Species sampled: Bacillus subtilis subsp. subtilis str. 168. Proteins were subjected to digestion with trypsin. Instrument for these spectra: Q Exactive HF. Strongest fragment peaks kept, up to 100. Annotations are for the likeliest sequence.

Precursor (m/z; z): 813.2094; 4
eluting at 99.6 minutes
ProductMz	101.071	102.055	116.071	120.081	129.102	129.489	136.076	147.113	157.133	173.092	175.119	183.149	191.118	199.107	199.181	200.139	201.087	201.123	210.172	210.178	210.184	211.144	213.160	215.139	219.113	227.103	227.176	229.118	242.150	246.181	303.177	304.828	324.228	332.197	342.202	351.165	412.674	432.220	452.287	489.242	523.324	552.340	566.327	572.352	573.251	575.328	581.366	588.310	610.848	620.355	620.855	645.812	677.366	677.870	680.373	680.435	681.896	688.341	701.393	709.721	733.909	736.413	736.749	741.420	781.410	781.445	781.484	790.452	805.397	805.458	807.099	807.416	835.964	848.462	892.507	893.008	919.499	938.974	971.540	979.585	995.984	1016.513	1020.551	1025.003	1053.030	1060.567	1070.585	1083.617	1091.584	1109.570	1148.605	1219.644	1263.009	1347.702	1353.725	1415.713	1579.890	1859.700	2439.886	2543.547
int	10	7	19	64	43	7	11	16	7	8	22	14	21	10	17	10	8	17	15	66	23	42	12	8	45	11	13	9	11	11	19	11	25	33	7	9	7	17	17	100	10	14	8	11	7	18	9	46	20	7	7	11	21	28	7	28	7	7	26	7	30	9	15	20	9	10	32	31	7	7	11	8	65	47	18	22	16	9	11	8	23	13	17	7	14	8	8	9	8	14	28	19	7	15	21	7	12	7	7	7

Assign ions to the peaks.
175.119 = y(1) +R, 303.177 = y(2) +Q, 432.220 = y(3) +E, 489.242 = y(4) +G, 588.310 = y(5) +V, 701.393 = y(6) +L, 848.462 = y(7) +F, 919.499 = y(8) +A, 1020.551 = y(9) +T, 1091.584 = y(10) +A, 1148.605 = y(11) +G, 1219.644 = y(12) +A, 1347.702 = y(13) +Q, 835.964 = y(16)++ +PLI, 892.507 = y(17)++ +L, 581.366 = b(5), 680.435 = b(6) +V, 781.484 = b(7) +T, 979.585 = b(9) +PT, 1353.725 = b(13), 677.366 = b(13)++, 733.909 = b(14)++ +I, 1579.890 = b(15) +L, 790.452 = b(15)++, 575.328 = b(11)-H2O++, 610.848 = b(12)-H2O++, 781.445 = b(15)-H2O++, 173.092 = int(TA), 183.149 = int(LP-CO), 191.118 = int(AF-CO), 199.107 = int(TP), 199.181 = int(LL-CO), 201.123 = int(VT), 211.144 = int(LP), 213.160 = int(LV), 219.113 = int(AF), 227.103 = int(PE), 227.176 = int(LL), 229.118 = int(DI), 242.150 = int(IQ), 324.228 = int(ILP), 332.197 = int(AFL), 342.202 = int(DIL), 452.287 = int(PLIQ), 523.324 = int(PLIQA), 552.340 = int(PELLV), 573.251 = int(PTSTAD), 101.071 = imm Q, 102.055 = imm E, 120.081 = imm F, 677.870 = b(13)++ iso1, 893.008 = y(17)++ iso1

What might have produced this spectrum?
KPELLVTPTSTADILPLIQAGATAFLVGEQR
Reliability: very high, 99%

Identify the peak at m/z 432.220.
Peak m/z 432.220 -> y(3): the last 3 residues (EQR), charge 1+.

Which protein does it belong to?
tRNA hydroxylation protein P2 (trhP2, O32035), residues 3 to 33.

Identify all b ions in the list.
b5, b6, b7, b9, b13, b14 and b15.